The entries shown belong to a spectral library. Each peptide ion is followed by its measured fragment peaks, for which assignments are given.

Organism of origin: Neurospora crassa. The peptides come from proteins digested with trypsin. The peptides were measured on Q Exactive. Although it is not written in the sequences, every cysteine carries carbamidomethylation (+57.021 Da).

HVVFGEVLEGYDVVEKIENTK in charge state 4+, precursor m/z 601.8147
102.056 28 imm. E
110.072 47 imm. H
120.081 49 imm. F
129.103 76 y1-H2O
130.087 16 y1-NH3
136.076 73 imm. Y
147.113 30 y1
157.134 9
159.092 10
173.129 11
175.120 18
183.114 10
184.074 50
185.129 11
185.165 16
187.072 13 int(GE)
187.108 13
193.098 24 int(GY-CO)
201.125 16 int(EV-CO)
202.083 14
209.141 30 a2
215.140 27 int(LE-CO)
221.093 11 int(GY)
229.119 20 int(EV)
237.136 45 b2
240.135 19
243.134 26 int(LE)
248.161 12 y2
279.099 10 int(YD)
318.193 24 b3-H2O
332.125 12
336.120 31 int(GYD)
336.203 26 b3
345.214 9
362.205 14 y3
447.152 21
465.165 9 int(EGYD)
473.233 9 y4-H2O
483.273 12 b4
491.248 18 y4
509.206 13
530.308 9 y9^2
540.294 16 b5
561.320 9
570.269 14
584.342 12
604.332 24 y5
622.284 14
641.338 13 y17^3
669.338 100 b6
697.866 25 y12^2
717.400 8
732.427 18 y6
735.372 12
740.411 14 a7
753.377 10
762.388 16 y13^2
768.406 55 b7
861.470 34 y7
864.413 12
918.522 27
960.538 35 y8
1059.614 9 y9
1174.635 9 y10
P(correct): 0.99